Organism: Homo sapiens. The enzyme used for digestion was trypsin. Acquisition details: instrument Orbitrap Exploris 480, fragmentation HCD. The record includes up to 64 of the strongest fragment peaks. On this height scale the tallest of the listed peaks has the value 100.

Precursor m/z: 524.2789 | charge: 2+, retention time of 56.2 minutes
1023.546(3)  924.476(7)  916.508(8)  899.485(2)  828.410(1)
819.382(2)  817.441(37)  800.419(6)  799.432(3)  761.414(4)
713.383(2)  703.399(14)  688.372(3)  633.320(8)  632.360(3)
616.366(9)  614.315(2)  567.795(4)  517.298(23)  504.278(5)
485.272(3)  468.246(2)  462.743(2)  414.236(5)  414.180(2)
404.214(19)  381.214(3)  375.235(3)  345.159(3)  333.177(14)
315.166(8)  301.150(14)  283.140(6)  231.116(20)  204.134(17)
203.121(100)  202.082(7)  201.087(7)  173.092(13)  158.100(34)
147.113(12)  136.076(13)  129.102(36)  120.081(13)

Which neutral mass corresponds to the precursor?
Neutral mass: 1046.543 Da; formula: (m/z − 1.00728) × 2.

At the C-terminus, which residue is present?
Lysine, symbol K.

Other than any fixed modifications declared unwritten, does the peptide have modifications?
No modifications to list.

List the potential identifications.
MVNSVLAEGK 0.99

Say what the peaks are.
203.121 [a2+], 817.441 [y8+], 129.102 [y1-H2O+], 517.298 [y5+], 231.116 [b2+], 404.214 [y4+], 204.134 [y2+], 333.177 [y3+], 703.399 [y7+], 301.150 [int. VNS], 173.092 [int. AE-CO], 147.113 [y1+], 616.366 [y6+], 315.166 [y3-H2O+], 916.508 [y9+], 201.087 [int. AE], 202.082 [int. NS], 800.419 [y8-NH3+], 283.140 [int. VNS-H2O], 414.236 [int. NSVL], 799.432 [y8-H2O+], 345.159 [b3+], 899.485 [y9-NH3+], 414.180 [b4-H2O+]

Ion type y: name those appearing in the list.
y1, y2, y3, y4, y5, y6, y7, y8 and y9.

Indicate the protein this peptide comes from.
F-box DNA helicase 1 (FBH1, Q8NFZ0), residues 538 to 547.

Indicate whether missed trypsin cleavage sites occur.
No.